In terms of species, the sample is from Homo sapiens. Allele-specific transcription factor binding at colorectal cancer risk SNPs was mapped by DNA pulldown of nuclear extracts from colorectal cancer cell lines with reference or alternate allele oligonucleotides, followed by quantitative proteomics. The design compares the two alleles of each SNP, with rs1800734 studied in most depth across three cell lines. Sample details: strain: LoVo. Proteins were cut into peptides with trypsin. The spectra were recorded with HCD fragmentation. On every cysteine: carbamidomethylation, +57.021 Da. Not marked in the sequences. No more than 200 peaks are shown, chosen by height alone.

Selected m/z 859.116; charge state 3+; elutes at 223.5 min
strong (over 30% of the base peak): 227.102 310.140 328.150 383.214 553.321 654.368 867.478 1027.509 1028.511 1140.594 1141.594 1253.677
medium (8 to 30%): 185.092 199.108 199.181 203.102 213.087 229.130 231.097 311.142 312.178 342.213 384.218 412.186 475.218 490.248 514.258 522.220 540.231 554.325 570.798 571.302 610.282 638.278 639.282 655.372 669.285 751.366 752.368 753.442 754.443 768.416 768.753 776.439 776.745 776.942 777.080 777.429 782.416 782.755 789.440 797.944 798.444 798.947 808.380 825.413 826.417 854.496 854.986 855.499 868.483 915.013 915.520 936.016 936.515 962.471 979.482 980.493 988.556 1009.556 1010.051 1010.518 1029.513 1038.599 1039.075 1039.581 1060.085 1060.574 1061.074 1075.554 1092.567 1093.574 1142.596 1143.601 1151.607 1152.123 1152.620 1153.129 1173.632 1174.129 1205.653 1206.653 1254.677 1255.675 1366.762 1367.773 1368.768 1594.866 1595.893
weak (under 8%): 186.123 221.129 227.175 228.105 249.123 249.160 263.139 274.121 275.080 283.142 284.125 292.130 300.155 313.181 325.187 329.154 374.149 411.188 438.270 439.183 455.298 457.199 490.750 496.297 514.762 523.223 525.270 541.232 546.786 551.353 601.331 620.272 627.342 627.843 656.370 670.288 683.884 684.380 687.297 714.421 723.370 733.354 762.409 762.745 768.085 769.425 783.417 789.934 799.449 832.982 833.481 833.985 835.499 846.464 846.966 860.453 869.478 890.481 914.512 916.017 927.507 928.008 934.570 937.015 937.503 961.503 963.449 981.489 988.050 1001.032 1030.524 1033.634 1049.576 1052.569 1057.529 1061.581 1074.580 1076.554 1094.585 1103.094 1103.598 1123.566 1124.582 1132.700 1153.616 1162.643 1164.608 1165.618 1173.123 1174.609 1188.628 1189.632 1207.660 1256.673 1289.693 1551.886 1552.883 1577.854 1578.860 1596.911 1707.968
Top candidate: ETPETFYIGK(carb)LIICNVTGIAHR - 0.99
Modifications: carbamylation on K10; Formula: C115H183N31O34S; Monoisotopic mass: 2574.3264 Da; Intensity explained: 65%
Assigned peaks:
mz,ion
312.178,y_2
383.214,y_3
496.297,y_4
553.321,y_5
654.368,y_6
753.442,y_7
867.478,y_8
1027.509,y_9
514.258,y_9^2
1140.594,y_10
570.798,y_10^2
1253.677,y_11
627.342,y_11^2
1366.762,y_12
683.884,y_12^2
797.944,y_14^2
1707.968,y_15
936.016,y_16^2
1009.556,y_17^2
1060.085,y_18^2
1173.123,y_20^2
782.416,y_20^3
231.097,b_2
328.150,b_3
1123.566,y_10-17
1577.854,y_14-17
927.507,y_16-17^2
1001.032,y_17-17^2
1164.608,y_20-17^2
213.087,b_2-18
310.140,b_3-18
439.183,b_4-18
540.231,b_5-18
687.297,b_6-18
963.449,b_8-18
203.102,a_2
300.155,a_3
199.108,int TP
199.181,int LI-28
221.129,int TF-28
227.102,int PE
227.175,int LI
229.130,int GK(carb)
249.123,int TF
274.121,int IC
275.080,int CN
342.213,int IGK(carb)
374.149,int CNV
412.186,int TFY
455.298,int IGK(carb)L
475.218,int PETF
525.270,int TFYI
541.232,int ETFY
638.278,int PETFY
751.366,int PETFYI
228.105,int PE M+1
311.142,b_3-18 M+1
313.181,y_2 M+1
329.154,b_3 M+1
384.218,y_3 M+1
514.762,y_9^2 M+1
554.325,y_5 M+1
571.302,y_10^2 M+1
627.843,y_11^2 M+1
639.282,int PETFY M+1
655.372,y_6 M+1
656.370,y_6 M+2
684.380,y_12^2 M+1
752.368,int PETFYI M+1
754.443,y_7 M+1
782.755,y_20^3 M+1
798.444,y_14^2 M+1
798.947,y_14^2 M+2
799.449,y_14^2 M+3
868.483,y_8 M+1
928.008,y_16-17^2 M+1
936.515,y_16^2 M+1
937.015,y_16^2 M+2
1010.051,y_17^2 M+1
1028.511,y_9 M+1
1029.513,y_9 M+2
1030.524,y_9 M+3
1141.594,y_10 M+1
1142.596,y_10 M+2
1143.601,y_10 M+3
1173.632,y_20^2 M+1
1174.129,y_20^2 M+2
1254.677,y_11 M+1
1255.675,y_11 M+2
1256.673,y_11 M+3
1367.773,y_12 M+1
1368.768,y_12 M+2
1578.860,y_14-17 M+1